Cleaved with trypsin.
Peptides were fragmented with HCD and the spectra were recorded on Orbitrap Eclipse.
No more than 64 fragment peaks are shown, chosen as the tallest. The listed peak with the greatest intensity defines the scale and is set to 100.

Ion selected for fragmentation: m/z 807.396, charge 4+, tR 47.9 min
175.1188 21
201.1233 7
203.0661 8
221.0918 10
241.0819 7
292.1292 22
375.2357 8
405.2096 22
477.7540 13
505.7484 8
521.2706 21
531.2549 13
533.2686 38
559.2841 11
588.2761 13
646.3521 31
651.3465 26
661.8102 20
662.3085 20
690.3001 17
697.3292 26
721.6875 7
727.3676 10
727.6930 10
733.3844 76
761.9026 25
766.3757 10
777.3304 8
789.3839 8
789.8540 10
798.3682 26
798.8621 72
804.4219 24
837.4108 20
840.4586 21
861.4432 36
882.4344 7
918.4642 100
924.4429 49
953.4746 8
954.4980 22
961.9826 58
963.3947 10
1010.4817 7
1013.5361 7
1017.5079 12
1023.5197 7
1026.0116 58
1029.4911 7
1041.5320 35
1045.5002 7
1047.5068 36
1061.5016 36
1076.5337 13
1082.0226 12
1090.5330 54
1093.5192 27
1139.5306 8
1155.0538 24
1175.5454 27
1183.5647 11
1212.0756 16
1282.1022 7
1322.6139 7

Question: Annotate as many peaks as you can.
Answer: y1 +R = 175.1188, y3 +TE = 405.2096, y4 +Q = 533.2686, y5 +L = 646.3521, y6 +S = 733.3844, y7 +A = 804.4219, y8 +G = 861.4432, y9 +G = 918.4642, y10 +E = 1047.5068, y20 2+ = 1093.5192, b2 +SD = 203.0661, b5 +SLR = 559.2841, b7 +PA = 727.3676, b8 +L = 840.4586, b9 +N = 954.4980, b9 2+ = 477.7540, b10 +S = 1041.5320, b10 2+ = 521.2706, b14 2+ = 761.9026, b18 2+ = 961.9826, b19 2+ +Q = 1026.0116, b20 2+ +E = 1090.5330, b21 2+ +E = 1155.0538, b22 2+ +G = 1183.5647, b22 3+ = 789.3839, b23 2+ +G = 1212.0756, y10-H2O = 1029.4911, b10-H2O = 1023.5197, b18-NH3 2+ = 953.4746, b19-NH3 2+ = 1017.5079, b20-NH3 2+ = 1082.0226, b25-H2O 2+ = 1282.1022, a10 = 1013.5361, int SL = 201.1233

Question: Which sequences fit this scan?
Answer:
1. SDSLRPALNSPVERPSTDQEEGGASLQTER	confident

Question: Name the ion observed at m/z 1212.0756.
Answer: m/z 1212.0756 is due to b23 2+, that is, the first 23 residues (SDSLRPALNSPVERPSTDQEEGG), charge 2+.

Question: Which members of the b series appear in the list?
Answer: b2, b5, b7, b8, b9, b10, b14, b18, b19, b20, b21, b22 and b23.

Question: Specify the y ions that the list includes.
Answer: y1, y3, y4, y5, y6, y7, y8, y9, y10 and y20.

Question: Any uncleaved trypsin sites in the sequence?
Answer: Zero missed sites.